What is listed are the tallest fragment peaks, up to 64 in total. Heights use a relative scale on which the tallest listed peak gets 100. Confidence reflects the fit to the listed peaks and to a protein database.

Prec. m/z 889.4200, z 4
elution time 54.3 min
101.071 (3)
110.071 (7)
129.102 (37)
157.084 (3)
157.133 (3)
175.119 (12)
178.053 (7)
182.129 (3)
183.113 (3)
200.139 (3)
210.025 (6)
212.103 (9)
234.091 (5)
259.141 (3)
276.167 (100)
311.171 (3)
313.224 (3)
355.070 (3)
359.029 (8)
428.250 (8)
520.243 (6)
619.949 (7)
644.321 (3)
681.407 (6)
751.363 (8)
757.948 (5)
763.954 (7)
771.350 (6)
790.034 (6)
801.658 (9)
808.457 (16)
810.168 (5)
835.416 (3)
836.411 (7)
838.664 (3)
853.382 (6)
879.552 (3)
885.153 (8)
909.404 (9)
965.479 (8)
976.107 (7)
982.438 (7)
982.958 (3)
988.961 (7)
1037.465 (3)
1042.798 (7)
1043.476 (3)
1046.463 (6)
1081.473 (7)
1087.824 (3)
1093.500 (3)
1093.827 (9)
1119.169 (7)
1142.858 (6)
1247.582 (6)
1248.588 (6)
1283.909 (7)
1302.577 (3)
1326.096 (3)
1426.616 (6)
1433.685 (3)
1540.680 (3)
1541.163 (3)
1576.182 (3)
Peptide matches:
* KALDSNSLENDDLSAPGREPGHFNPESREDTR via the M+1 peak (prob. 90%)
Chemical formula: C146H229N47O57
From protein: Leucine-rich repeat flightless-interacting protein 1 (LRRFIP1, Q32MZ4)
Order not shown by the fragments: K1-A2, S5-D12, L13-E19, P20-R28, E29-D30
Labelled peaks: 276.167 -> y2; 175.119 -> y1; 1093.827 -> b30^3 iso1; 751.363 -> y20^3; 428.250 -> b4; 110.071 -> imm H; 982.438 -> y17-17^2; 1042.798 -> y28^3; 771.350 -> y13^2; 520.243 -> y4; 1302.577 -> b12; 200.139 -> b2; 182.129 -> b2-18; 1093.500 -> b30^3; 259.141 -> y2-17; 183.113 -> b2-17; 313.224 -> b3

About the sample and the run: The sample was sourced from Homo sapiens. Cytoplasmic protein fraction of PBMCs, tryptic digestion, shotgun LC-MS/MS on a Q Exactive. The protease used was trypsin. Dissociation method: HCD.